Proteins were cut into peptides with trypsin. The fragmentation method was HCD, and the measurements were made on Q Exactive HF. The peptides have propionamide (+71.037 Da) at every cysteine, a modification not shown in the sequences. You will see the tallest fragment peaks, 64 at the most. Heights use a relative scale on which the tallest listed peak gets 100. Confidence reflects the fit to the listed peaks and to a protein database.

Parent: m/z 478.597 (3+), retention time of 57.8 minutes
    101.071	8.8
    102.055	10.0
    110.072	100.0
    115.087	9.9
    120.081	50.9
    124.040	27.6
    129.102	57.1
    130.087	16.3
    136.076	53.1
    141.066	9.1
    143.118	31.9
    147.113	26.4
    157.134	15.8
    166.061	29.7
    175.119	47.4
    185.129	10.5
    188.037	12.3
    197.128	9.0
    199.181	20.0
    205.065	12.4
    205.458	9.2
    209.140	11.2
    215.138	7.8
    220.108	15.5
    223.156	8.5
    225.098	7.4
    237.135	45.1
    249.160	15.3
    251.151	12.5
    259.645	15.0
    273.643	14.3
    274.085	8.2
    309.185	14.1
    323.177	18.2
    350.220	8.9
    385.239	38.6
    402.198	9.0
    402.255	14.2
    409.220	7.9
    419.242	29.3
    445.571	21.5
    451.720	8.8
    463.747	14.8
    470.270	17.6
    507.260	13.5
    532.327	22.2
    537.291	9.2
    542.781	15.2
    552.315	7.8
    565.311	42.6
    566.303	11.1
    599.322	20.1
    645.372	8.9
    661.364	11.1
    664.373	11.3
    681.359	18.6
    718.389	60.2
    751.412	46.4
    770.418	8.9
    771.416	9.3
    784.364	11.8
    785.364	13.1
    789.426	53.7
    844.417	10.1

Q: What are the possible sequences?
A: VHLASHAGELPFR, 99%

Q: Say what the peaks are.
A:
mz,ion
102.055,Imm-E
110.072,Imm-H
120.081,Imm-F
157.134,int LA-CO
175.119,y1
185.129,int LA
209.140,a2
223.156,int HL-CO
225.098,int SH
237.135,b2
251.151,int HL
323.177,b6^2+
350.220,b3
409.220,int HLAS
419.242,y3
445.571,y12^3+
463.747,y8^2+
507.260,y9^2+
532.327,y4
542.781,y10^2+
599.322,y11^2+
661.364,y5
718.389,y6
771.416,y7-H2O
789.426,y7